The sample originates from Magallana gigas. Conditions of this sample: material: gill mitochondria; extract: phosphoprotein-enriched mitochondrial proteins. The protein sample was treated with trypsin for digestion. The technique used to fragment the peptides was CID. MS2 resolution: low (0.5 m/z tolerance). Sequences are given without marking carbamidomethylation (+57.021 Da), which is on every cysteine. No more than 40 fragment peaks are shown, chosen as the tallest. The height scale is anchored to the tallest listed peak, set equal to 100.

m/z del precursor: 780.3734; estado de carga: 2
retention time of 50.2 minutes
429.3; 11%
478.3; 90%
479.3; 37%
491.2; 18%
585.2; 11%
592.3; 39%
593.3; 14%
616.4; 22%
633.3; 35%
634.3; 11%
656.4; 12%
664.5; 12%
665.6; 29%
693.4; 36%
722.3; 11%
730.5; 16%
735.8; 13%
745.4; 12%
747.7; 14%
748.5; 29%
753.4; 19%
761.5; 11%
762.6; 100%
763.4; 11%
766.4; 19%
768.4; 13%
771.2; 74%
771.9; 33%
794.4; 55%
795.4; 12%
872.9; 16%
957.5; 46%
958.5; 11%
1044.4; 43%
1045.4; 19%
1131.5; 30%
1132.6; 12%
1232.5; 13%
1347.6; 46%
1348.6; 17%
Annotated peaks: y4+ = 491.2, y5+ = 592.3, y6+ = 693.4, y7+ = 794.4, y8+ = 957.5, y9+ = 1044.4, y10+ = 1131.5, y11+ = 1232.5, y12+ = 1347.6, b4+ = 429.3, b7+ = 766.4, b6-H2O+ = 585.2, precursor-H2O++ = 771.2, y5+ M+1 = 593.3, y7+ M+1 = 795.4, y8+ M+1 = 958.5, y9+ M+1 = 1045.4, y10+ M+1 = 1132.6, y12+ M+1 = 1348.6
Possible sequences:
#1 VIDTSSYTTTDQTK, 0.99
Mods: none
Elemental formula: C65H106N16O28
Error: -2.6 ppm
Measured neutral mass: 1558.732 Da
Order not fixed by the main ion series: V1-I2, D11-K14